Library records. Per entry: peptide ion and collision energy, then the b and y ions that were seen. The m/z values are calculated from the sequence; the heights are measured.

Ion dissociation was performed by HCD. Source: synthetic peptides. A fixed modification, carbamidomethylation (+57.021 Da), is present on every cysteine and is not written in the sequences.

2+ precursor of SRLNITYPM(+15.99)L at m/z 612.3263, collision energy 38
132.102/7 [y1]
244.140/7 [b2]
279.137/41 [y2]
343.203/5 [b6^2+]
357.224/2 [b3]
376.190/94 [y3]
424.735/2 [b7^2+]
471.267/23 [b4]
539.253/3 [y4]
584.352/18 [b5]
685.399/55 [b6]
848.462/100 [b7]
1092.551/3 [b9]

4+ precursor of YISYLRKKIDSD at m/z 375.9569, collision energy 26
277.155/6 [b2]
325.526/3 [y8^3+]
364.187/6 [b3]
379.880/21 [y9^3+]
408.891/100 [y10^3+]
431.243/36 [y7^2+]
446.586/50 [y11^3+]
487.785/50 [y8^2+]
569.317/36 [y9^2+]
612.833/86 [y10^2+]
861.479/5 [y7]
974.563/1 [y8]

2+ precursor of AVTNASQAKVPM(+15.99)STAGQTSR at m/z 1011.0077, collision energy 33
171.113/4 [b2]
175.119/3 [y1]
457.241/15 [b5]
526.245/4 [y10^2+]
544.273/3 [b6]
548.279/4 [y5]
619.316/4 [y6]
672.331/10 [b7]
743.368/19 [b8]
782.891/11 [y15^2+]
807.396/3 [y8]
871.463/11 [b9]
875.431/3 [y17^2+]
925.955/10 [y18^2+]
970.532/83 [b10]
1051.484/100 [y10]
1150.552/22 [y11]
1278.647/13 [y12]
1349.684/4 [y13]
1477.743/2 [y14]

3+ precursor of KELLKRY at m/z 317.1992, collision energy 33
182.081/5 [y1]
233.642/2 [y3^2+]
258.145/5 [b2]
290.184/11 [y4^2+]
338.182/58 [y2]
346.726/10 [y5^2+]
371.229/5 [b3]
411.248/4 [y6^2+]
466.277/100 [y3]
579.361/85 [y4]
692.445/8 [y5]

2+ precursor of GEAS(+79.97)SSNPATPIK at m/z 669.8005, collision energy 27
147.113/18 [y1]
187.071/36 [b2]
258.108/9 [b3]
260.197/2 [y2]
357.250/100 [y3]
458.297/30 [y4]
529.334/5 [y5]
576.768/5 [y11^2+]
626.387/83 [y6]
713.214/5 [b7]
740.430/22 [y7]
827.462/31 [y8]
881.304/3 [b9]
914.494/19 [y9]
982.351/6 [b10]
1081.493/15 [y10]
1152.530/6 [y11]

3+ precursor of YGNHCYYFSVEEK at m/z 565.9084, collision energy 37
147.113/40 [y1]
221.092/7 [b2]
276.155/63 [y2]
405.198/44 [y3]
472.194/14 [b4]
504.266/37 [y4]
591.298/100 [y5]
632.225/48 [b5]
681.295/3 [y10^2+]
738.367/69 [y6]
795.288/54 [b6]
901.430/12 [y7]
958.351/20 [b7]
1064.494/7 [y8]
1105.420/3 [b8]
1224.524/5 [y9]

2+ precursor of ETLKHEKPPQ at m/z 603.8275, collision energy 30
147.076/37 [y1]
231.098/6 [b2]
244.129/44 [y2]
341.182/100 [y3]
344.182/3 [b3]
368.193/8 [y6^2+]
432.240/11 [y7^2+]
469.277/10 [y4]
482.267/6 [b8^2+]
488.782/11 [y8^2+]
530.793/15 [b9^2+]
539.306/11 [y9^2+]
598.320/10 [y5]
609.336/3 [b5]
735.378/39 [y6]
738.378/13 [b6]
863.473/8 [y7]
866.473/26 [b7]
963.526/8 [b8]

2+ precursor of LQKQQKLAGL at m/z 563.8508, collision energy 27
132.102/13 [y1]
189.123/20 [y2]
242.150/72 [b2]
260.160/10 [y3]
370.245/9 [b3]
434.274/11 [b7^2+]
443.279/87 [y8^2+]
469.793/61 [b8^2+]
498.303/45 [b4]
501.340/17 [y5]
507.309/41 [y9^2+]
629.398/14 [y6]
754.457/17 [b6]
757.457/35 [y7]
867.541/21 [b7]
885.552/100 [y8]

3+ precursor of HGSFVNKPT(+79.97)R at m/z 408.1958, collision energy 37
175.119/60 [y1]
195.088/93 [b2]
282.120/68 [b3]
429.188/100 [b4]
528.257/28 [b5]